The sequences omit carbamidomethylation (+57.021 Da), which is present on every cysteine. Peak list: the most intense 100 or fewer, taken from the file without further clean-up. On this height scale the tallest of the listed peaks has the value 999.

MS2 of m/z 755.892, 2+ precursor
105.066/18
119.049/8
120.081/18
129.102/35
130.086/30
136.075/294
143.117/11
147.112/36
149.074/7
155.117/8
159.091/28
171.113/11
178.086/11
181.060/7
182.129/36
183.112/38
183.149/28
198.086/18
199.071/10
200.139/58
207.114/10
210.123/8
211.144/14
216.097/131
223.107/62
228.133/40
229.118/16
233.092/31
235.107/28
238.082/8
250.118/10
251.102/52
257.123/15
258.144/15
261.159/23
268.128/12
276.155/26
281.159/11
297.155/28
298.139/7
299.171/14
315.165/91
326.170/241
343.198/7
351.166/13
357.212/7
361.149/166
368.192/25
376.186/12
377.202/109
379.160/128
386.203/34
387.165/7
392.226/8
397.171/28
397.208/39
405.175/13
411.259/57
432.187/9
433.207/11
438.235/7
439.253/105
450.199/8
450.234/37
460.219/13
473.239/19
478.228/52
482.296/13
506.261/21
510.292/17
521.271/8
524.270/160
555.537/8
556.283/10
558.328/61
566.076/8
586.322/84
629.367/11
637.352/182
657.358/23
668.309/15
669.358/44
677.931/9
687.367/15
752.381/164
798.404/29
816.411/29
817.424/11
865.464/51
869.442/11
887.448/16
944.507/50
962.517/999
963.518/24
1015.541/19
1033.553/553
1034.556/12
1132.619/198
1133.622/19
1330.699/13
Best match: YSQVAPLDLFTEK
Certainty: almost certain, 99%
PTMs: none
Formula: C70H107N15O22
Explained intensity: 85%
Bond coverage: 11 of 12
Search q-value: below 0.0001
Source protein: fumarate hydratase (G4VB23)
Protein's organism: Schistosoma mansoni
Measured neutral mass: 1509.769 Da
Residues the ladder does not order: Y1-S2
Assigned peaks: 120.081 F immonium, 129.102 y1-H2O, 130.086 y1-NH3, 136.075 Y immonium, 143.117 internal VA-CO, 147.112 y1, 171.113 internal VA, 183.149 internal PL-CO, 198.086 internal SQ-H2O, 200.139 internal QV-CO, 211.144 internal PL, 216.097 internal SQ, 223.107 a2, 228.133 internal QV, 229.118 internal LD, 233.092 b2-H2O, 251.102 b2, 258.144 y2-H2O, 261.159 internal LF, 276.155 y2, 297.155 internal SQV-H2O, 299.171 internal QVA, 315.165 internal SQV, 326.170 internal PLD, 351.166 a3, 361.149 b3-H2O, 376.186 internal DLF, 377.202 y3, 379.160 b3, 386.203 internal SQVA, 397.208 internal APLD, 439.253 internal PLDL, 450.234 a4, 460.219 b4-H2O, 478.228 b4, 506.261 y4-H2O, 524.270 y4, 586.322 internal PLDLF, 637.352 y5, 687.367 internal PLDLFT, 752.381 y6, 865.464 y7, 944.507 y8-H2O, 962.517 y8, 963.518 y8 M+1, 1015.541 y9-H2O, 1033.553 y9, 1034.556 y9 M+1, 1132.619 y10, 1133.622 y10 M+1

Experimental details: Sample origin: Schistosoma mansoni. Sample details: material: esophageal fragment of adult worm; time: adult, 45 days after mouse infection. The digestion used trypsin. These spectra were measured on Q Exactive HF.